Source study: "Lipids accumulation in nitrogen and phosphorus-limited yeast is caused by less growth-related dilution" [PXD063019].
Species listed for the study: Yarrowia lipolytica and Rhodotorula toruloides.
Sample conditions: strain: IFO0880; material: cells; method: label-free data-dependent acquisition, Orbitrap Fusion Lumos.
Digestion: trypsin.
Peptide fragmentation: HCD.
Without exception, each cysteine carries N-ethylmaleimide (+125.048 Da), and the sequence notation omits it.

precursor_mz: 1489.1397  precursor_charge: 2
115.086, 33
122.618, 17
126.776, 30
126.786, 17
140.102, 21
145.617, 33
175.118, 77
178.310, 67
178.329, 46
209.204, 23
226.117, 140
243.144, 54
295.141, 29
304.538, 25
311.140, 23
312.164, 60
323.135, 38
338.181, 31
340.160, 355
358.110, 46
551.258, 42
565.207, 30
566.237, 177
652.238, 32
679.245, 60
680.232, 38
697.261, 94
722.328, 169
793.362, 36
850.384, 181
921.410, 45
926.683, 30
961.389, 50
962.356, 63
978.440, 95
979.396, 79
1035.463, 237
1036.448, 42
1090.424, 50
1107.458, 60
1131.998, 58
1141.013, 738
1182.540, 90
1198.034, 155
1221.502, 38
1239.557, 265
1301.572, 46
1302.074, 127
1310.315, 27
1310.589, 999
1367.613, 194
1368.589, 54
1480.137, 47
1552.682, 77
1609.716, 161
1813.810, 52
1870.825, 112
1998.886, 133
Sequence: ECPQNPNAGAGGFGGQGAGFGGAGAGVCYR (0.99)
Mods: only the fixed ones
Calculated monoisotopic mass: 2976.2668 Da
Precursor mass error: -0.6 ppm
Share of listed intensity explained: 87%
Cleavages seen: 22 of 29
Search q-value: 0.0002
Residues whose order the peaks leave open: E1-C2, P3-Q4, P6-A8, G9-A10, G15-Q16, G26-V27
What each peak is: 175.118 y1+, 226.117 int. PQ, 338.181 y2+, 340.160 int. PQN, 358.110 b2+, 551.258 int. PQNPN, 565.207 b4-H2O+, 566.237 y3+, 679.245 b5-H2O+, 680.232 b5-NH3+, 697.261 b5+, 722.328 y5+, 793.362 y6+, 850.384 y7+, 921.410 y8+, 961.389 b8-H2O+, 962.356 b8-NH3+, 978.440 y9+, 979.396 b8+, 1035.463 y10+, 1090.424 b10-NH3+, 1107.458 b10+, 1141.013 y25++, 1182.540 y11+, 1198.034 y26++, 1221.502 b12+, 1239.557 y12+, 1302.074 y28-NH3++, 1310.589 y13+, 1367.613 y14+, 1480.137 prec-H2O++, 1552.682 y16+, 1609.716 y17+, 1813.810 y19+, 1870.825 y20+, 1998.886 y22+